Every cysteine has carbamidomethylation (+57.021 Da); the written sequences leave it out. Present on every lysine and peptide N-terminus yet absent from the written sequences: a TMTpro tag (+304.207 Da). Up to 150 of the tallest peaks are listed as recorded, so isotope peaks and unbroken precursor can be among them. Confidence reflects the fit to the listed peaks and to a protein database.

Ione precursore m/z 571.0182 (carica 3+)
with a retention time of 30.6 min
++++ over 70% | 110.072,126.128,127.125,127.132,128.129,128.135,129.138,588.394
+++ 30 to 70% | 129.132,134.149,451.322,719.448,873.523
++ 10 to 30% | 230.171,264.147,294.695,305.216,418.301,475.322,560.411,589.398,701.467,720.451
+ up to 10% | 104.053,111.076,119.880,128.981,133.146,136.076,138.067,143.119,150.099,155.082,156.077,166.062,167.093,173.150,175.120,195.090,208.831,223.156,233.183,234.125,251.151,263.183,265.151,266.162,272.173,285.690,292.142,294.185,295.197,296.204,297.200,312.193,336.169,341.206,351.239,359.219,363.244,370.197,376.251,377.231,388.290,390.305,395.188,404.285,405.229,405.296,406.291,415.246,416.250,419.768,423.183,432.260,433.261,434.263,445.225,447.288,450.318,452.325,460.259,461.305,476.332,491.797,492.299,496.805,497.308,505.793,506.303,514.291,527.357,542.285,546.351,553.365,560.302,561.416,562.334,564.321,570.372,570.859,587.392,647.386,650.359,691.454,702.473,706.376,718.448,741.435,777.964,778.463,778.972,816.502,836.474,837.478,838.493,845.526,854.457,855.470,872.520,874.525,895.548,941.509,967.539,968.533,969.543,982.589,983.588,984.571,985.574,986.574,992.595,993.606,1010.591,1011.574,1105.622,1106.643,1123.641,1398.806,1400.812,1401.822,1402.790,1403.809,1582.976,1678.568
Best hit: IGIMPGHIHK [firm, 99%]
Modified residues: only the fixed ones; Chemical formula: C66[13C]14H133N17[15N]4O17S; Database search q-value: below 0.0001; From protein: Succinate--CoA ligase [ADP/GDP-forming] subunit alpha, mitochondrial (Suclg1, Q9WUM5); Position in protein: 183-192; Species: Mus musculus; Precursor neutral mass: 1710.033 Da; Stretches of unproven order: none
Interpreted peaks:
104.053 Imm-M
110.072 Imm-H
111.076 Imm-H isotope
126.128 reporter
127.125 reporter
127.132 reporter
128.129 reporter
128.135 reporter
129.132 reporter
129.138 reporter
133.146 reporter
134.149 reporter
155.082 internal PG
167.093 internal GH-CO
195.090 internal GH
223.156 internal HI-CO
251.151 internal HI
292.142 internal PGH
294.695 y2²⁺
295.197 y2²⁺ isotope
305.216 whole tag
351.239 y3²⁺
390.305 a1
405.229 internal PGHI
418.301 b1
419.768 y4²⁺
423.183 internal MPGH
451.322 y1
452.325 y1 isotope
475.322 b2
496.805 y6²⁺
497.308 y6²⁺ isotope
505.793 b7²⁺
542.285 internal PGHIH
560.411 a3
561.416 a3 isotope
562.334 b8²⁺
570.372 y2-H2O
647.386 y9²⁺
691.454 a4
701.467 y3
702.473 y3 isotope
719.448 b4
720.451 b4 isotope
816.502 b5
845.526 a6
873.523 b6
874.525 b6 isotope
895.548 y5
982.589 a7
983.588 a7 isotope
992.595 y6
993.606 y6 isotope
1010.591 b7
1123.641 y7

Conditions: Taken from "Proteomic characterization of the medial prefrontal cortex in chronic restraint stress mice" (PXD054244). Taxonomy: Mus musculus. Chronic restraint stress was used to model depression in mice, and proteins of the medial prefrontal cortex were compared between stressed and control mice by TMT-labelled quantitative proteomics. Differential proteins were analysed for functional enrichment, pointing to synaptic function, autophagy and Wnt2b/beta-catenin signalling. The sample: material: medial prefrontal cortex. Digestion of the proteins employed trypsin. Acquisition instrument: Orbitrap Fusion Lumos.